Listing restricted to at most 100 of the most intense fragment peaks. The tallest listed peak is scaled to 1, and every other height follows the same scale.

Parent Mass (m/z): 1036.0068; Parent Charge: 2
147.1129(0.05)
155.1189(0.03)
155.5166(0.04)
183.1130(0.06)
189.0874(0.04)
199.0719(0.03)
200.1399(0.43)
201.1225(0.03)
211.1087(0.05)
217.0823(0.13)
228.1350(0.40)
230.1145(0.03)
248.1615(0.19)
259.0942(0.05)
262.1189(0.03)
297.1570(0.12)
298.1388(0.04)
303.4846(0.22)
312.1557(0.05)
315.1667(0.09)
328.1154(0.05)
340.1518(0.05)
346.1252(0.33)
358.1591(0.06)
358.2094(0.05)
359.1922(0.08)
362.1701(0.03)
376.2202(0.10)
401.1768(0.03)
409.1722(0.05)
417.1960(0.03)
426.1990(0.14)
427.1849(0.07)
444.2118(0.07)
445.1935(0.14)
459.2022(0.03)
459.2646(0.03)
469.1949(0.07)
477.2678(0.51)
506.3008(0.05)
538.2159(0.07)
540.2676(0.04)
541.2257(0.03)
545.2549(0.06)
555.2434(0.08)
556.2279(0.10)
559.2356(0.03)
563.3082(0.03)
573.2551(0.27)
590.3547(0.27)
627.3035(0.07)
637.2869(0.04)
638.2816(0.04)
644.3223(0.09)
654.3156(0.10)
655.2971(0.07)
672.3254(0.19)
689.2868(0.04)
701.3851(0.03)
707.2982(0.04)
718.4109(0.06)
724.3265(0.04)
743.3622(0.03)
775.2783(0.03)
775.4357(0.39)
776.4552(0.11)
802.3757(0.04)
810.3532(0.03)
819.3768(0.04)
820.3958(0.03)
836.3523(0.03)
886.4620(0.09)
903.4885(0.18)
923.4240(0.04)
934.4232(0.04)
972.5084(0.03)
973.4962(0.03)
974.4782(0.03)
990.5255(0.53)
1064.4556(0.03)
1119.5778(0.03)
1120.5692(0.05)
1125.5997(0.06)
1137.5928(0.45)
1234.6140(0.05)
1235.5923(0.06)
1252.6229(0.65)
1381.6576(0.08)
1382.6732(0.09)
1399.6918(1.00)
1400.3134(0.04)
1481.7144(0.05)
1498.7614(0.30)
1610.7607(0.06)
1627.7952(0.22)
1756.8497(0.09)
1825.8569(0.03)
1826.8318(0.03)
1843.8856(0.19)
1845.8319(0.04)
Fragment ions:
m/z 1399.69: y12+
m/z 1252.62: y11+
m/z 990.53: y9+
m/z 477.27: y4+
m/z 1137.59: y10+
m/z 200.14: a2+
m/z 228.14: b2+
m/z 775.44: y7+
m/z 346.13: SEE internal
m/z 1498.76: y13+
m/z 573.26: b5+
m/z 590.35: y5+
m/z 1627.80: y14+
m/z 1843.89: y16+
m/z 248.16: y2+
m/z 672.33: b6+
m/z 903.49: y8+
m/z 426.20: b4-H2O+
m/z 445.19: SEEV internal
m/z 217.08: SE internal
m/z 297.16: b3-H2O+
m/z 376.22: y3+
m/z 556.23: b5-NH3+
m/z 654.32: b6-H2O+
m/z 1382.67: y12-NH3+
m/z 315.17: b3+
m/z 1756.85: y15+
m/z 886.46: y8-NH3+
m/z 555.24: b5-H2O+
m/z 359.19: y3-NH3+
m/z 655.30: b6-NH3+
m/z 444.21: b4+
m/z 427.18: b4-NH3+
m/z 183.11: LS-H2O internal
m/z 718.41: y6+
m/z 1235.59: y11-NH3+
m/z 1610.76: y14-NH3+
m/z 545.25: a5+
m/z 1481.71: y13-NH3+
m/z 358.21: y3-H2O+
m/z 259.09: EE internal
m/z 211.11: b2-NH3+
m/z 1120.57: y10-NH3+
m/z 328.12: SEE-H2O internal
m/z 1234.61: y11-H2O+
m/z 147.11: y1+
m/z 802.38: b7-NH3+
m/z 934.42: b8+
m/z 298.14: b3-NH3+
m/z 189.09: SE-CO internal
m/z 459.26: y4-H2O+
m/z 401.18: SQGQ internal
m/z 1825.86: y16-H2O+
m/z 1826.83: y16-NH3+
m/z 230.11: TQ internal
m/z 199.07: SE-H2O internal
m/z 362.17: VFD internal
m/z 973.50: y9-NH3+
m/z 1119.58: y10-H2O+
m/z 701.39: y6-NH3+
m/z 1064.46: b9-NH3+
m/z 201.12: LS internal
m/z 972.51: y9-H2O+
Ranking:
#1 NLSEEVFDFSQGQITQTK (confidence 99%)
Precursor mass error: +4.1 ppm
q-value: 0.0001
Organism: Drosophila melanogaster
Residues the ladder does not order: N1-L2

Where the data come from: The material is from Drosophila melanogaster. The sample: material: cultured cells; medium: Schneider's Drosophila medium; time: 48 h. Cleaved with trypsin. Fragmentation: HCD; instrument: Q Exactive HF.